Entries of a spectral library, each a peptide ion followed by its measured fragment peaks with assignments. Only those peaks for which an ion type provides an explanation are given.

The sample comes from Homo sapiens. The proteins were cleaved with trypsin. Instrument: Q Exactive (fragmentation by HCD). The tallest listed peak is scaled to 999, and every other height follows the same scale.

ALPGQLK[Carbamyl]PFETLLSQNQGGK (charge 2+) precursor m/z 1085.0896
261.156 52 <y_3>
283.140 392 <internal PGQ>
389.215 30 <y_4>
396.225 257 <internal LPGQ>
413.251 134 <internal QLK[Carbamyl]>
467.262 53 <b_5>
503.258 73 <y_5>
567.326 89 <internal PGQLK[Carbamyl]>
580.346 51 <b_6>
631.317 50 <y_6>
718.349 220 <y_7>
734.422 59 <b_7-NH3>
751.449 50 <b_7>
831.434 104 <y_8>
944.517 57 <y_9>
984.515 78 <y_18-NH3++>
993.028 73 <y_18++>
1045.566 97 <y_10>
1174.609 48 <y_11>
1321.675 33 <y_12>
1400.718 49 <y_13-H2O>
1401.710 101 <y_13-NH3>
1418.731 999 <y_13>
1572.806 59 <y_14-NH3>
1589.838 47 <y_14>
Certainty: 90%

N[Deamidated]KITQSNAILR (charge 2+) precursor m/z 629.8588
129.113 30 <immonium R>
175.119 198 <y_1>
226.119 396 <b_2-H2O>
244.130 337 <b_2>
288.203 31 <y_2>
329.219 38 <a_3>
339.203 171 <b_3-H2O>
357.213 214 <b_3>
621.353 29 <precursor-NH3++>
673.403 213 <y_6>
770.372 36 <b_7-NH3>
801.458 223 <y_7>
885.485 30 <y_8-NH3>
902.508 999 <y_8>
1015.594 426 <y_9>
Certainty: 99%

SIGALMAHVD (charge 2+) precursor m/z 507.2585
72.082 24 <immonium V>
86.097 297 <immonium L/I>
110.072 110 <immonium H>
173.129 999 <a_2>
201.124 151 <b_2>
209.104 52 <internal AH>
209.140 18 <internal HV-CO>
237.135 55 <internal HV>
242.151 35 <internal IGA>
258.146 99 <b_3>
301.186 11 <a_4>
308.173 28 <internal AHV>
311.172 10 <b_4-H2O>
329.184 19 <b_4>
340.144 49 <internal MAH>
370.172 156 <y_3>
439.214 20 <internal MAHV>
441.209 60 <y_4>
453.230 21 <internal LMAH>
572.252 53 <y_5>
685.336 38 <y_6>
813.397 118 <y_8>
Certainty: 99%